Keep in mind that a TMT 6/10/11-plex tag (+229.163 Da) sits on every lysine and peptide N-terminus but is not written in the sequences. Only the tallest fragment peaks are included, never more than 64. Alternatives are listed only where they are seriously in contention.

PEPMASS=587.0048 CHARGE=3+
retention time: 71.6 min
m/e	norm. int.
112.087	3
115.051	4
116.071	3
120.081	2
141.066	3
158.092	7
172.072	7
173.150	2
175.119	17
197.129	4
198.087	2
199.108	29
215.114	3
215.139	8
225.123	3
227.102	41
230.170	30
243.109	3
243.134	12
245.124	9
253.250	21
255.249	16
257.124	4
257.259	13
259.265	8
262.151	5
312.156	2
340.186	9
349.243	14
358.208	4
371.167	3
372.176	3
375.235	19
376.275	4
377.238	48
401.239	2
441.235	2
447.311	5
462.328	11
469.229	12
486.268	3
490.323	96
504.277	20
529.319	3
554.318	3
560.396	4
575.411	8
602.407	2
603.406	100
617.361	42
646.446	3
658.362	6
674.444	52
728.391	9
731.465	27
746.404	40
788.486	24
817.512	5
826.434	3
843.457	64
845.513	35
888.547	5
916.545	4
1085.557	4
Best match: FLIAGGGAPEIELSR
Probability: 0.99
Modifications: only the fixed ones; Precursor mass error: +2.7 ppm; Intensity explained: 88%; Backbone bonds with an ion: 14 of 14; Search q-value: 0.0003; Neutral mass: 1757.993 Da
Matched peaks: 603.41: b3, 490.32: b2, 843.46: y7, 674.44: b4, 377.24: b1, 617.36: y5, 227.10: PE internal, 746.40: y6, 845.51: b7, 230.17: tag ion, 199.11: PE-CO internal, 731.47: b5, 788.49: b6, 504.28: y4, 375.24: y3, 175.12: y1, 349.24: a1, 469.23: PEIE internal, 243.13: EI internal, 462.33: a2, 245.12: y2-NH3, 728.39: y6-H2O, 340.19: PEI internal, 215.14: EI-CO internal, 575.41: a3, 158.09: y1-NH3, 172.07: GGG internal, 888.55: a8, 262.15: y2, 817.51: a7, 358.21: y3-NH3, 115.05: GG internal, 1085.56: y11, 916.55: b8, 243.11: AGGG internal, 372.18: EIE internal, 826.43: y7-NH3, 486.27: y4-H2O, 225.12: EI-H2O internal, 112.09: imm R-NH3, 646.45: a4, 120.08: imm F

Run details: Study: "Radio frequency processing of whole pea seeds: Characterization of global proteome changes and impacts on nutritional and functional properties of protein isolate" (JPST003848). This one is from Lathyrus oleraceus subsp. oleraceus. The sample: material: seed protein isolate. Proteolysis: trypsin. The mass spectrometer was Q Exactive.